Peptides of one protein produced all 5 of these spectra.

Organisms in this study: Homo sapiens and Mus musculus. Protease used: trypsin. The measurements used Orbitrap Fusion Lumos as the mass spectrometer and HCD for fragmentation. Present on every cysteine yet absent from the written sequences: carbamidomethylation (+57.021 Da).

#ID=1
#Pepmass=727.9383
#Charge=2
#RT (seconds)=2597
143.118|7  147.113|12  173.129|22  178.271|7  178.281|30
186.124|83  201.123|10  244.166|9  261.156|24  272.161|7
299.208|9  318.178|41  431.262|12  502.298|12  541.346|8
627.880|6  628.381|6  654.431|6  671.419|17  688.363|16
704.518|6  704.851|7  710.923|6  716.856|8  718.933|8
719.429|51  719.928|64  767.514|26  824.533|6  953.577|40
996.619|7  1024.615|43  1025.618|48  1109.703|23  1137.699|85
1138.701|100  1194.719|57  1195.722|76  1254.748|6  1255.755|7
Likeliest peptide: SIAIRLIGEALGKN [0.99]
Fragment ions: 173.129 (a2), 186.124 (internal GK), 201.123 (b2), 244.166 (a3), 261.156 (y2), 272.161 (b3), 299.208 (internal LGK), 318.178 (y3), 431.262 (y4), 502.298 (y5), 541.346 (b5), 627.880 (y12^2+), 628.381 (y12^2+ M+1), 654.431 (b6), 688.363 (y7), 718.933 (precursor-H2O^2+), 719.429 (precursor-NH3^2+), 719.928 (precursor-NH3^2+ M+1), 767.514 (b7), 824.533 (b8), 953.577 (b9), 996.619 (a10), 1024.615 (b10), 1025.618 (b10 M+1), 1109.703 (a11), 1137.699 (b11), 1138.701 (b11 M+1), 1194.719 (b12), 1195.722 (b12 M+1), 1254.748 (y12), 1255.755 (y12 M+1)

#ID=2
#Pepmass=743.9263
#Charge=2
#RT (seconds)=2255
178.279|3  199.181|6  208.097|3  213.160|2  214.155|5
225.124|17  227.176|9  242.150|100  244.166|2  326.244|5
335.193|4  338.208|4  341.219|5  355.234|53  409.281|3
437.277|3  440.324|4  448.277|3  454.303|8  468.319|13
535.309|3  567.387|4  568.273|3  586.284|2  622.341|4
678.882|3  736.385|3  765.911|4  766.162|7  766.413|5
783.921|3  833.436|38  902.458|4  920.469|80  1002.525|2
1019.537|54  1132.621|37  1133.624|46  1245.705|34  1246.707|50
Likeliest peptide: LQILVSPNSSLSTK [0.99]
Fragment ions: 199.181 (internal IL-CO), 213.160 (internal LV), 214.155 (a2), 225.124 (b2-NH3), 227.176 (internal IL), 242.150 (b2), 326.244 (internal ILV), 335.193 (y3), 338.208 (b3-NH3), 355.234 (b3), 440.324 (a4), 448.277 (y4), 454.303 (internal QILV), 468.319 (b4), 535.309 (y5), 567.387 (b5), 586.284 (internal PNSSLS), 622.341 (y6), 736.385 (y7), 833.436 (y8), 902.458 (y9-H2O), 920.469 (y9), 1019.537 (y10), 1132.621 (y11), 1133.624 (y11 M+1), 1245.705 (y12), 1246.707 (y12 M+1)

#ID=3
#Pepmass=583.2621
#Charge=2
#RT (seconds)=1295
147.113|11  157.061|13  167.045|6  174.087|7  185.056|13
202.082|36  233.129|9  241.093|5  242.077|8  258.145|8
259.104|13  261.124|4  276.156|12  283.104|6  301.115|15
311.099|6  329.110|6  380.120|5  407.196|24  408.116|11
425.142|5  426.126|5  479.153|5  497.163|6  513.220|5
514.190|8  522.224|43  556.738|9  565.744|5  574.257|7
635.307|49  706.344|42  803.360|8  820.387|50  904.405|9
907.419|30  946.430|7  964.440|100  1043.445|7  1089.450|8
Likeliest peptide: SNGSNALDMEK [0.99]
Fragment ions: 147.113 (y1), 174.087 (a2), 185.056 (b2-NH3), 202.082 (b2), 241.093 (b3-H2O), 242.077 (b3-NH3), 258.145 (y2-H2O), 259.104 (b3), 276.156 (y2), 329.110 (b4-NH3), 407.196 (y3), 514.190 (b6-NH3), 522.224 (y4), 574.257 (precursor-H2O^2+), 635.307 (y5), 706.344 (y6), 803.360 (y7-NH3), 820.387 (y7), 907.419 (y8), 946.430 (y9-H2O), 964.440 (y9)

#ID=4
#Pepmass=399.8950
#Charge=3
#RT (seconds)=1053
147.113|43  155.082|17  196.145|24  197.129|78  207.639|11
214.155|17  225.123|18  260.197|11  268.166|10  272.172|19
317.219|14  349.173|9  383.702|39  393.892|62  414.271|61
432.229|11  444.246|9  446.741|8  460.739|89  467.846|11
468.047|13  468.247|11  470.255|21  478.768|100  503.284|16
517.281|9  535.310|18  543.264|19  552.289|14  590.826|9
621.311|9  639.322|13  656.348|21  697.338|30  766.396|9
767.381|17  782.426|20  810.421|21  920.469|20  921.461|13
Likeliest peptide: QLGNRSQPGIK [0.99]
Fragment ions: 147.113 (y1), 155.082 (internal PG), 207.639 (y4^2+), 214.155 (a2), 225.123 (b2-NH3), 260.197 (y2), 268.166 (internal PGI), 317.219 (y3), 383.702 (b7-H2O^2+), 393.892 (precursor-H2O^3+), 414.271 (y4), 432.229 (b8-H2O^2+), 460.739 (b9-H2O^2+), 470.255 (y9-NH3^2+), 478.768 (y9^2+), 517.281 (b10-H2O^2+), 535.310 (y10^2+), 552.289 (b5-NH3), 639.322 (b6-NH3), 656.348 (b6), 766.396 (b7-H2O), 767.381 (b7-NH3), 920.469 (b9-H2O), 921.461 (b9-NH3)

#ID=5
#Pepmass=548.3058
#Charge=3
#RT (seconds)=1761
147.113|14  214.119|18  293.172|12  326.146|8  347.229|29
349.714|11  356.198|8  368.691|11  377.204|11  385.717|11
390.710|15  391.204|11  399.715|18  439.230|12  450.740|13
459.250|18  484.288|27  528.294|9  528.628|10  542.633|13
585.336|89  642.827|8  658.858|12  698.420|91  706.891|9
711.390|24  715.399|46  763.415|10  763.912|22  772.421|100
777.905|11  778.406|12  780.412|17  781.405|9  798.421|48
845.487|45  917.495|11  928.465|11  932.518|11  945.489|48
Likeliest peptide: VNLRNNSFITHSLK [0.99]
Fragment ions: 147.113 (y1), 214.119 (b2), 293.172 (y5^2+), 326.146 (internal THS), 347.229 (y3), 349.714 (y6^2+), 356.198 (b6^2+), 390.710 (b7-H2O^2+), 391.204 (b7-NH3^2+), 399.715 (b7^2+), 439.230 (internal ITHS), 484.288 (y4), 542.633 (precursor-NH3^3+), 585.336 (y5), 658.858 (y11^2+), 698.420 (y6), 706.891 (y12-NH3^2+), 711.390 (b6), 715.399 (y12^2+), 763.415 (y13-H2O^2+), 763.912 (y13-NH3^2+), 772.421 (y13^2+), 780.412 (b7-H2O), 798.421 (b7), 845.487 (y7), 917.495 (a8), 928.465 (b8-NH3), 932.518 (y8), 945.489 (b8)

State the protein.
Centrosomal protein of 192 kDa (CEP192, Q8TEP8, Homo sapiens).